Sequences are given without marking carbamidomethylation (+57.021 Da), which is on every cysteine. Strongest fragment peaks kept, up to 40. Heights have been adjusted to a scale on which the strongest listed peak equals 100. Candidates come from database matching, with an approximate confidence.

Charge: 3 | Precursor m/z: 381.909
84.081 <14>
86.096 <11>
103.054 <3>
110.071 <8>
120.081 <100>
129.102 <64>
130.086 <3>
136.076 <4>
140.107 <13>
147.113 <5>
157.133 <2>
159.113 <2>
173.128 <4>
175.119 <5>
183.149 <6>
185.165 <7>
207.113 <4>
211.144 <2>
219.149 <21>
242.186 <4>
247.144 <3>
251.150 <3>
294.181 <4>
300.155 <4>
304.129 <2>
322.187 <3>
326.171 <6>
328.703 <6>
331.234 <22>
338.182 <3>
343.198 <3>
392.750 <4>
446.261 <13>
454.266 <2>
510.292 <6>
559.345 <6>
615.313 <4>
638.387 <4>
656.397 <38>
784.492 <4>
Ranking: {"FVIKPIDK(+56.03)K": "fairly confident"}
Modified residues: propionylation on K8 | Formula: C56H94N12O13 | Cleavages seen: 7 of 8 | Observed mass: 1142.705 Da | Order not fixed by the main ion series: F1-V2
Annotated peaks: 147.11 -> y1, 331.23 -> y2, 446.26 -> y3, 559.35 -> y4, 656.40 -> y5, 328.70 -> y5²⁺, 784.49 -> y6, 392.75 -> y6²⁺, 247.14 -> b2, 129.10 -> y1-H2O, 130.09 -> y1-NH3, 638.39 -> y5-H2O, 219.15 -> a2, 183.15 -> internal PI-CO, 211.14 -> internal PI, 242.19 -> internal IK, 300.16 -> internal DK(+56.03), 326.17 -> internal PID, 454.27 -> internal KPID, 510.29 -> internal PIDK(+56.03), 84.08 -> immonium K-NH3, 86.10 -> immonium L/I, 120.08 -> immonium F

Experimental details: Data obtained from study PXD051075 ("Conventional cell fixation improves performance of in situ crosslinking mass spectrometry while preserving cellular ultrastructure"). The study's record names Escherichia coli and Homo sapiens. Experimental condition: strain: A549; material: cells; treatment: 4% formaldehyde fixation; dose: 1 mM labeling reagent; time: 30 min labeling; medium: Ham's F-12K with 10% FBS. Cleavage enzyme: trypsin. Setup: Orbitrap Eclipse, HCD.